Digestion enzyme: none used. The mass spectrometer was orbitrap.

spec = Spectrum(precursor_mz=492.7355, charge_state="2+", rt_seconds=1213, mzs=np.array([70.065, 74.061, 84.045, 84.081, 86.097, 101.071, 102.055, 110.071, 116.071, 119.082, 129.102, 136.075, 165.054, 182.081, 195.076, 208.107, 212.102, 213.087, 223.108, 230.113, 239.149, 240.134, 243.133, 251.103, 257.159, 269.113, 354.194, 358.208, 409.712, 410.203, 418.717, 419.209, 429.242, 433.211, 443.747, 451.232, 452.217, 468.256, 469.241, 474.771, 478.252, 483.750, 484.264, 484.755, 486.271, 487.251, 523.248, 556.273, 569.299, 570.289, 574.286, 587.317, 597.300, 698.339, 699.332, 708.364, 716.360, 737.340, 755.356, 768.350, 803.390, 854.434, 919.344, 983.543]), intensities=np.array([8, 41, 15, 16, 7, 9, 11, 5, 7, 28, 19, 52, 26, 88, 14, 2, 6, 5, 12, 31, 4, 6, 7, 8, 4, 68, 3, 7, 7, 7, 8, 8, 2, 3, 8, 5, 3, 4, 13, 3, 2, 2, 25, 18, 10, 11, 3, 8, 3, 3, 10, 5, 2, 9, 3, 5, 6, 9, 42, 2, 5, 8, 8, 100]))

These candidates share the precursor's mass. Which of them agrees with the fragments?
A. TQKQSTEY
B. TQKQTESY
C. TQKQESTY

Result: B, TQKQTESY.

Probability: 99%
Peak identities: 74.061 is a1, 84.045 is imm E-H2O, 84.081 is imm K-NH3, 101.071 is imm Q, 102.055 is imm E, 136.075 is imm Y, 182.081 is y1, 212.102 is b2-H2O, 213.087 is b2-NH3, 230.113 is b2, 251.103 is y2-H2O, 257.159 is int. QK, 269.113 is y2, 358.208 is b3, 433.211 is y7-H2O^2, 468.256 is b4-H2O, 469.241 is b4-NH3, 486.271 is b4, 487.251 is int. KQTE, 569.299 is b5-H2O, 570.289 is b5-NH3, 587.317 is b5, 698.339 is b6-H2O, 699.332 is b6-NH3, 716.360 is b6, 737.340 is y6-H2O, 755.356 is y6, 803.390 is b7